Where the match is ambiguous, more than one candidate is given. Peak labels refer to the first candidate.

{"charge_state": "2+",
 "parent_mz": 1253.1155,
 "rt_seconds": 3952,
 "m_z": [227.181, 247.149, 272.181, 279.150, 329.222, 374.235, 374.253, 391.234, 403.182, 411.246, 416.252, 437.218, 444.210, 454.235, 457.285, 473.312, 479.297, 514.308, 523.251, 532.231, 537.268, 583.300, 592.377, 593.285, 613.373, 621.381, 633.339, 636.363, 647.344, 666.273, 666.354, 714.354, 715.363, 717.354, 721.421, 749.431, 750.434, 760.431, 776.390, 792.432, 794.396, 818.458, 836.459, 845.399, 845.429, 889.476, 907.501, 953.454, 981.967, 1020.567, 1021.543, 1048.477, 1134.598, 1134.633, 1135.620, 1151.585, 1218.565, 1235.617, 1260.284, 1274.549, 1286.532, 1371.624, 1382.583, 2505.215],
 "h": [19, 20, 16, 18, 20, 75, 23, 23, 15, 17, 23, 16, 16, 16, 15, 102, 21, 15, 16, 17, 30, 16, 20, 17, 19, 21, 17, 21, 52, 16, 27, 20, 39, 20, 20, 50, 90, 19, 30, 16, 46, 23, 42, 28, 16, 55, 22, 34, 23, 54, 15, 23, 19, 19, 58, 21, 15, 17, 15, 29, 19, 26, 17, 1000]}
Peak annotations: y3+ +LMK = 391.234 | y6+ +GEH = 714.354 | y7+ +M = 845.399 | y11+ = 1274.549 | y12+ +P = 1371.624 | b4+ = 473.312 | b6+ +FE = 749.431 | b7+ +S = 836.459 | b8+ +A = 907.501 | b9+ +L = 1020.567 | b10+ +N = 1134.633 | b7-H2O+ = 818.458 | b8-H2O+ = 889.476 | precursor+ = 2505.215
Peptide matches:
1. ILFVFESALNPGNEEMGEHLMK	fairly confident
2. IIFVFESALNPGNEEMGEHMIK	doubtful
The evidence is split between these peptides.
Modifications: none; Chemical formula: C112H173N27O34S2; Monoisotopic mass: 2504.2080 Da; Error: +3.4 ppm; Intensity explained: 55%; Cleavages seen: 10 of 21; Residues the ladder does not order: I1-V4, F5-E6, G12-E15, G17-H19, L20-K22

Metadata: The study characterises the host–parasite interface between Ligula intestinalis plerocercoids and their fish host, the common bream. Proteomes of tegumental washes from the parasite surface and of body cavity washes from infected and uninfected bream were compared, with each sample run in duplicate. Experimental condition: extract: PBS wash with protease inhibitors. The protease here was trypsin. The mass spectrometer was timsTOF Pro.